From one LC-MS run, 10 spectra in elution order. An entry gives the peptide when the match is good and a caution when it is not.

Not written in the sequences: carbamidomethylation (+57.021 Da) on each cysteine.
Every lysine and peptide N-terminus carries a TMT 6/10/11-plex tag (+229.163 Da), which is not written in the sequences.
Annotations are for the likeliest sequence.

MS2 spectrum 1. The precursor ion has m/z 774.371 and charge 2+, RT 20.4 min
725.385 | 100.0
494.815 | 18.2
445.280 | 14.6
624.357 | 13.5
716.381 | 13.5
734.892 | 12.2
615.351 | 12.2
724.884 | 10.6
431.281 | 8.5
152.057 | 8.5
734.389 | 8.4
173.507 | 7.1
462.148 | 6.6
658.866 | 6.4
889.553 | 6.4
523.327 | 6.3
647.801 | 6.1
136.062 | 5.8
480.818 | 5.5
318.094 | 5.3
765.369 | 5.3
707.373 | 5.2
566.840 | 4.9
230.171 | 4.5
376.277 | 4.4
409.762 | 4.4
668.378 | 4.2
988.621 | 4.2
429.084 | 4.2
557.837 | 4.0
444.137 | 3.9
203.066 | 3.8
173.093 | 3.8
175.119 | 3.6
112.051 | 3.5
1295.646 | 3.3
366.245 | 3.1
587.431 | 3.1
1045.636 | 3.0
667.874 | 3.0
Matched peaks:
- 587.431: b1 +K
- 889.553: b5
- 445.280: b5²⁺
- 988.621: b6 +V
- 494.815: b6²⁺
- 1045.636: b7 +G
- 523.327: b7²⁺
- 566.840: b8²⁺ +S
- 624.357: b9²⁺ +D
- 203.066: y2-H3PO4
- 318.094: y3-H3PO4
- 462.148: y5-H3PO4
- 557.837: b8-H2O²⁺
- 615.351: b9-H2O²⁺
- 658.866: b10-H3PO4²⁺
- 725.385: p-H3PO4²⁺
- 765.369: p-H2O²⁺
- 230.171: whole tag
Sequence: KGSSAVGSDS[Phospho]D (very likely) / KGSSAVGS[Phospho]DSD (long shot)
The fragments leave the site open.
Calculated monoisotopic mass: 1546.7282 Da
Explained intensity: 63%
Bond coverage: 6 of 10
Protein: Integrator complex subunit 3 (INTS3, Q68E01)
Position in protein: 1033-1043
Protein's organism: Homo sapiens
Neutral mass: 1546.727 Da
Order not shown by the fragments: G2-A5, S10-D11

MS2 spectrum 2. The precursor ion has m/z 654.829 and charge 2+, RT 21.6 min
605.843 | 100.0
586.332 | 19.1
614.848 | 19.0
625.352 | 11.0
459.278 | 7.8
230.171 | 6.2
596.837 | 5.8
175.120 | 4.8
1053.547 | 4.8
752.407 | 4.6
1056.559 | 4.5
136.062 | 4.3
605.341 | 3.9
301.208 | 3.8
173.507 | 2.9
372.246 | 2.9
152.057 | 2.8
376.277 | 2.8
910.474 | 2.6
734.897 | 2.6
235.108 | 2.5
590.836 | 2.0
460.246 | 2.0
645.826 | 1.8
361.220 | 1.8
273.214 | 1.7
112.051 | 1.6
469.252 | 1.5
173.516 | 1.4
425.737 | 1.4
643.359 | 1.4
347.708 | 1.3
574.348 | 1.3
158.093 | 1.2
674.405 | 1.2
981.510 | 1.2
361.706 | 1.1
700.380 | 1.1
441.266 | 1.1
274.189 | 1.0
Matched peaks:
- 175.120: y1 +R
- 274.189: y2 +V
- 361.220: y3 +S
- 586.332: y5 +PQ
- 301.208: b1 +A
- 372.246: b2 +A
- 459.278: b3 +S
- 158.093: y1-NH3
- 752.407: y7-H3PO4
- 910.474: y9-H3PO4
- 441.266: b3-H2O
- 625.352: b5-H3PO4
- 273.214: a1
- 605.843: p-H3PO4²⁺
- 645.826: p-H2O²⁺
- 230.171: whole tag
Sequence: AASPS[Phospho]PQSVR (near certain)
Calculated monoisotopic mass: 1307.6438 Da
Explained intensity: 70%
Bond coverage: 7 of 9
Protein: Serine/arginine repetitive matrix protein 1 (SRRM1, Q8IYB3)
Position in protein: 736-745
Protein's organism: Homo sapiens
Neutral mass: 1307.643 Da
Order not shown by the fragments: P4-S5, P6-Q7

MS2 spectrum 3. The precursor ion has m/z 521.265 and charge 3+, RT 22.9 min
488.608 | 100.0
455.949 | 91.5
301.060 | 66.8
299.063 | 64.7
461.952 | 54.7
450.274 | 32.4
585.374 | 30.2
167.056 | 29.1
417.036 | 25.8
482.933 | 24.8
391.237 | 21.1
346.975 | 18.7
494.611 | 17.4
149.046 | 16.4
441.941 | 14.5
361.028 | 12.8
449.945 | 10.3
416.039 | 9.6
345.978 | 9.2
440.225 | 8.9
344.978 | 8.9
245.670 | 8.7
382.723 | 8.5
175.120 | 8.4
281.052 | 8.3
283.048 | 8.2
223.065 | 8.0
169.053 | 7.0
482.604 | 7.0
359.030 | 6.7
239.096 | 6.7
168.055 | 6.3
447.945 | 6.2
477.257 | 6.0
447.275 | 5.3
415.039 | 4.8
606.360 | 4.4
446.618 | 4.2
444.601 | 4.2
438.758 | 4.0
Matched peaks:
- 175.120: y1 +R
- 585.374: y5
- 440.225: b5-H3PO4²⁺
- 488.608: p-H3PO4³⁺
Sequence: SRS[Phospho]RT[Phospho]PLISR (long shot) / S[Phospho]RSRT[Phospho]PLISR (long shot) / S[Phospho]RS[Phospho]RTPLISR (long shot)
The fragments leave the site open.
Neutral mass: 1560.773 Da

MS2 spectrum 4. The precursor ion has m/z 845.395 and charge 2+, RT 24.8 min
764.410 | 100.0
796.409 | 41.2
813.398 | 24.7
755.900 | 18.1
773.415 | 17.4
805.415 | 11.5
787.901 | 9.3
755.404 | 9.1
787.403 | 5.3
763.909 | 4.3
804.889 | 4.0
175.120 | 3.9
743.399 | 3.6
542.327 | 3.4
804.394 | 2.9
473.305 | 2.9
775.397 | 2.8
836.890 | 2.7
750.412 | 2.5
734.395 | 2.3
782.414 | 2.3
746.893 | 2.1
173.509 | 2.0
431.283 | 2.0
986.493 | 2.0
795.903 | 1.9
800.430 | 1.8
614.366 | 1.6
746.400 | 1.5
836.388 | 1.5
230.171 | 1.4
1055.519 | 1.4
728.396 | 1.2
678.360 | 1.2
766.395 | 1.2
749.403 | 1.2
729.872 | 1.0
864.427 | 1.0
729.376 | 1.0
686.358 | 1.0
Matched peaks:
- 175.120: y1 +R
- 678.360: y6
- 864.427: y8 +GE
- 473.305: b2 +SR
- 614.366: y6-CH4SO
- 800.430: y8-CH4SO
- 986.493: y10-CH4SO
- 542.327: b3-H3PO4
- 728.396: b5-H3PO4
- 796.409: p-H3PO4²⁺
- 813.398: p-CH4SO²⁺
- 836.388: p-H2O²⁺
- 836.890: p-NH3²⁺
- 230.171: whole tag
Sequence: SRS[Phospho]GEGEVSGLM[Oxidation]R (likely) / S[Phospho]RSGEGEVSGLM[Oxidation]R (long shot)
The fragments leave the site open.
Protein: Transcription intermediary factor 1-beta (TRIM28, Q13263)
Position in protein: 471-483
Protein's organism: Homo sapiens
Neutral mass: 1688.775 Da

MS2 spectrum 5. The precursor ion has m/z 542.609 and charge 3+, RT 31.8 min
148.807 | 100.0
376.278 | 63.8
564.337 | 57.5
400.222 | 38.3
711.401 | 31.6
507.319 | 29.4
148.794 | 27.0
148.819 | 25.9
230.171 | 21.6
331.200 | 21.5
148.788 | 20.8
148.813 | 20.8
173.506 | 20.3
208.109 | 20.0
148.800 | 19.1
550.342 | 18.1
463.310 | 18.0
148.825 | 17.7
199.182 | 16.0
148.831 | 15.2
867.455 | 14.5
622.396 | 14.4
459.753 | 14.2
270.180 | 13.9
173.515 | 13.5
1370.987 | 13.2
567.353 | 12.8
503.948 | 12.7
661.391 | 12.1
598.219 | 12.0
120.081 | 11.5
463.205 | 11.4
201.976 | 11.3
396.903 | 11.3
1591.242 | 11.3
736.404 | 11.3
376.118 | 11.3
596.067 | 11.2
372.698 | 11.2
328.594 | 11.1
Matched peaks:
- 376.278: y1 +K
- 507.319: y2 +M
- 564.337: y3 +G
- 661.391: y4 +P
- 331.200: y4²⁺
- 567.353: b3 +HSL
- 711.401: b5 +SG
- 867.455: b7-H3PO4
- 230.171: whole tag
Sequence: HSLSGSS[Phospho]PGMK (likely) / HSLSGS[Phospho]SPGMK (long shot)
The fragments leave the site open.
Protein: Serine/arginine repetitive matrix protein 2 (SRRM2, Q9UQ35)
Position in protein: 1457-1467
Protein's organism: Homo sapiens
Neutral mass: 1624.805 Da

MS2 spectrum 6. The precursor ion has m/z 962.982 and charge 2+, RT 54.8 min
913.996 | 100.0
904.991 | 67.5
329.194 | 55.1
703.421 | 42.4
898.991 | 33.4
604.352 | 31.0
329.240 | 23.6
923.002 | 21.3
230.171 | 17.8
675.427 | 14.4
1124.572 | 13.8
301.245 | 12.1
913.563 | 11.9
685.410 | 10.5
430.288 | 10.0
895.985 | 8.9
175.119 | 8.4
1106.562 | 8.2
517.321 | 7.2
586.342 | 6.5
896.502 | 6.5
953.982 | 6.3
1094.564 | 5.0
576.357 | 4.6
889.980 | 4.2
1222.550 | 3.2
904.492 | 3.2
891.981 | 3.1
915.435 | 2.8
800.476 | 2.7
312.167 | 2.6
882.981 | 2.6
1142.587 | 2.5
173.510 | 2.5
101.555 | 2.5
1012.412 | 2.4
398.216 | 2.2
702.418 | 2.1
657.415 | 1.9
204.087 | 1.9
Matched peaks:
- 175.119: y1 +R
- 329.194: y3 +PG
- 1012.412: y10
- 1222.550: y12 +PL
- 329.240: b1 +V
- 430.288: b2 +T
- 517.321: b3 +S
- 604.352: b4 +S
- 703.421: b5 +V
- 800.476: b6 +P
- 913.563: b7 +L
- 312.167: y3-NH3
- 398.216: y4-H3PO4
- 1124.572: y12-H3PO4
- 586.342: b4-H2O
- 685.410: b5-H2O
- 301.245: a1
- 576.357: a4
- 675.427: a5
- 913.996: p-H3PO4²⁺
- 953.982: p-H2O²⁺
- 230.171: whole tag
Sequence: VTSSVPLPSGSTSS[Phospho]PGR (very likely)
Calculated monoisotopic mass: 1923.9506 Da
Explained intensity: 68%
Bond coverage: 9 of 16
Protein: Sorting nexin-17 (SNX17, Q15036)
Position in protein: 323-339
Protein's organism: Homo sapiens
Neutral mass: 1923.949 Da
Order not shown by the fragments: P8-S14, P15-G16

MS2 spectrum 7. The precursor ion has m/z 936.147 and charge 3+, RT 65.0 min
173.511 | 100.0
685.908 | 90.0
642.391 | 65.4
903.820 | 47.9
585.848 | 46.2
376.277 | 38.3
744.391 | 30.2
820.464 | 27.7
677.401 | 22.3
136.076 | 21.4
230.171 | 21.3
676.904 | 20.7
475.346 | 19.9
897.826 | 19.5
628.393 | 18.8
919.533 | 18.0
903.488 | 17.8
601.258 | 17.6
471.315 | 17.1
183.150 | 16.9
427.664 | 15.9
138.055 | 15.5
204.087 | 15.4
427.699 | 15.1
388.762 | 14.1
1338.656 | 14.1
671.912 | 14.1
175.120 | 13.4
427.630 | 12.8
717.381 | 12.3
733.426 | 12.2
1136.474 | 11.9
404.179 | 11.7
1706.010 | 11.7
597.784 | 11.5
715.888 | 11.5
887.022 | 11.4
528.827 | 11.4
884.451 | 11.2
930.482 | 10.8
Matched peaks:
- 175.120: y1 +R
- 744.391: y6
- 528.827: b6²⁺
- 585.848: b7²⁺ +N
- 642.391: b8²⁺ +L
- 685.908: b9²⁺ +S
- 884.451: y8-H3PO4
- 1338.656: y12-H3PO4
- 676.904: b9-H2O²⁺
- 903.488: p-H3PO4³⁺
- 930.482: p-NH3³⁺
- 230.171: whole tag
- 677.401: b9-H2O²⁺ M+1
- 903.820: p-H3PO4³⁺ M+1
Sequence: SKTPPSNLSPIEDAS[Phospho]PTEELR (very likely)
Calculated monoisotopic mass: 2805.4203 Da
Explained intensity: 45%
Bond coverage: 6 of 20
Protein: Protein bassoon (BSN, Q9UPA5)
Position in protein: 1090-1110
Protein's organism: Homo sapiens
Neutral mass: 2805.419 Da
Order not shown by the fragments: S1-S6, P10-S15, P16-L20

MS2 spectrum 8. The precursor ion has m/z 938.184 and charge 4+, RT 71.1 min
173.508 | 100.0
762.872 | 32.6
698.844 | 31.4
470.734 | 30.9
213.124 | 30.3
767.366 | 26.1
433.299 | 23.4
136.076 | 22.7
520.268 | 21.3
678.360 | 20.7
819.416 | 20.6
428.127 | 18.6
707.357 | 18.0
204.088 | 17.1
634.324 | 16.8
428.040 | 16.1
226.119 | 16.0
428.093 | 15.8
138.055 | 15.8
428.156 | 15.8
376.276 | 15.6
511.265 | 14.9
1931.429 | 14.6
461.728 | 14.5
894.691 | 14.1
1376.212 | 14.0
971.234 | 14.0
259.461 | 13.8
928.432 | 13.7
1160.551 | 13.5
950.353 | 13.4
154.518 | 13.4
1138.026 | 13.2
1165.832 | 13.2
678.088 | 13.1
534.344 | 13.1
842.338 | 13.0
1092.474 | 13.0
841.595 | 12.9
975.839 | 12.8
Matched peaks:
- 376.276: y1 +K
- 433.299: y2 +G
- 534.344: y3 +T
- 470.734: b6²⁺
- 520.268: b7²⁺ +V
- 634.324: b9²⁺ +VE
- 698.844: b10²⁺ +E
- 762.872: b11²⁺ +Q
- 819.416: b12²⁺ +I
- 461.728: b6-H2O²⁺
- 511.265: b7-H2O²⁺
- 136.076: immonium Y
Sequence: DIDHETVVEEQIIGENSPPDY[Phospho]SEYM[Oxidation]TGK (long shot) / DIDHETVVEEQIIGENSPPDYSEY[Phospho]M[Oxidation]TGK (long shot) / DIDHETVVEEQIIGENS[Phospho]PPDYSEYM[Oxidation]TGK (long shot)
The fragments leave the site open.
Protein: Transcriptional repressor protein YY1 (YY1, P25490)
Position in protein: 231-258
Protein's organism: Homo sapiens
Neutral mass: 3748.707 Da

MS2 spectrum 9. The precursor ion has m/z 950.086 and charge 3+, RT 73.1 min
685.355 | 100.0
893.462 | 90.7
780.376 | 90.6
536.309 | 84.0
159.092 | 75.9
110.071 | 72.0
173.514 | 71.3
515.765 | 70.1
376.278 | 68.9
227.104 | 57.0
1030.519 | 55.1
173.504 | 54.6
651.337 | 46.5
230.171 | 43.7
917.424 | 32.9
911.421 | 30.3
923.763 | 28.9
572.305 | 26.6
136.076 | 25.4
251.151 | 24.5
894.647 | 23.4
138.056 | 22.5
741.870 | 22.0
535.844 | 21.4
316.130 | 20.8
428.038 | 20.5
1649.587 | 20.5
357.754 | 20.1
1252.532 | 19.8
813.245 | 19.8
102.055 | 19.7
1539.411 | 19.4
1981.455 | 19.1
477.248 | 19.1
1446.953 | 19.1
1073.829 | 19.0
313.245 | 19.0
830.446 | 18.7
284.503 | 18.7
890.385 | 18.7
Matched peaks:
- 376.278: y1 +K
- 536.309: y2 +C
- 651.337: y3 +D
- 780.376: y4 +E
- 893.462: y5 +L
- 1030.519: y6 +H
- 515.765: y6²⁺
- 572.305: y7²⁺ +I
- 685.355: y9²⁺ +PE
- 1252.532: b9-H3PO4
- 917.424: p-H3PO4³⁺
- 227.104: int(EP)
- 251.151: int(IH)
- 316.130: int(WE)
- 477.248: int(PEIH)
- 102.055: immonium E
- 110.071: immonium H
- 136.076: immonium Y
- 159.092: immonium W
- 230.171: whole tag
Sequence: GYTS[Phospho]DDDTWEPEIHLEDCK (toss-up) / GYT[Phospho]SDDDTWEPEIHLEDCK (long shot)
The fragments leave the site open.
Protein: M-phase phosphoprotein 8 (MPHOSPH8, Q99549)
Position in protein: 82-100
Protein's organism: Homo sapiens
Neutral mass: 2847.236 Da

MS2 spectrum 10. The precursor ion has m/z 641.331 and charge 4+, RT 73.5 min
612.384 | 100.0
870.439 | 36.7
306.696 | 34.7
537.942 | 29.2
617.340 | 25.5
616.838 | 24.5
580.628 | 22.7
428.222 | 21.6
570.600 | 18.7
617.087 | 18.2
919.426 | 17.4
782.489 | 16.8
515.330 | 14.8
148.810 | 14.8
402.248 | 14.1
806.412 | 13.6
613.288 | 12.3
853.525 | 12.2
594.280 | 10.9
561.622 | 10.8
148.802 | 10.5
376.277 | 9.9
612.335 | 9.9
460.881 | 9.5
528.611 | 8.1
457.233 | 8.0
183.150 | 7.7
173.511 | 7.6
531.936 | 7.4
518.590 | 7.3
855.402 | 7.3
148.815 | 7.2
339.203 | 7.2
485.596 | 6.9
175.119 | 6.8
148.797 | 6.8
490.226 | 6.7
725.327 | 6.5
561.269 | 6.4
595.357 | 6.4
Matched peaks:
- 175.119: y1 +R
- 402.248: y3 +QV
- 515.330: y4 +L
- 612.384: y5 +P
- 306.696: y5²⁺
- 782.489: y7 +GL
- 853.525: y8 +A
- 855.402: b12²⁺
- 570.600: b12³⁺
- 594.280: b13³⁺ +A
- 919.426: b14²⁺ +G
- 613.288: b14³⁺
- 595.357: y5-NH3
- 725.327: b10-H2O²⁺
- 806.412: b12-H3PO4²⁺
- 870.439: b14-H3PO4²⁺
- 616.838: p-H3PO4⁴⁺
- 339.203: int(PLQ)
- 617.087: p-H3PO4⁴⁺ M+1
- 617.340: p-H3PO4⁴⁺ M+2
Sequence: GWRPSSREDS[Phospho]LEAGLPLQVR (toss-up) / GWRPSS[Phospho]REDSLEAGLPLQVR (long shot) / GWRPS[Phospho]SREDSLEAGLPLQVR (long shot)
The fragments leave the site open.
Protein: Chromogranin-A (CHGA, P10645)
Position in protein: 393-412
Protein's organism: Homo sapiens
Neutral mass: 2561.295 Da

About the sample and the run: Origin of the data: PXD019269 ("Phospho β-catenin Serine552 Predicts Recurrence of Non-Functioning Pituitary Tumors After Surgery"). Organism(s): Homo sapiens. Phosphoproteomic comparison of non-functioning pituitary neuroendocrine tumours grouped as non-invasive/non-recurrent, invasive and recurrent, aiming to find phosphorylation markers of recurrence after surgery. Tumour lysates were pooled per subgroup, TMT 4-plex labelled, combined, fractionated into 12 fractions and each fraction run in duplicate. Experimental condition: material: pituitary tumour tissue; clinical group: non-functioning pituitary tumour; extract: TiO2 phosphopeptide enrichment; tmt channels: non-invasive/non-recurrent (126), invasive (127, 129), recurrent (130); fraction: bRPLC fraction 5. Digestion: trypsin. Mass spectrometer LTQ Orbitrap, fragmentation HCD.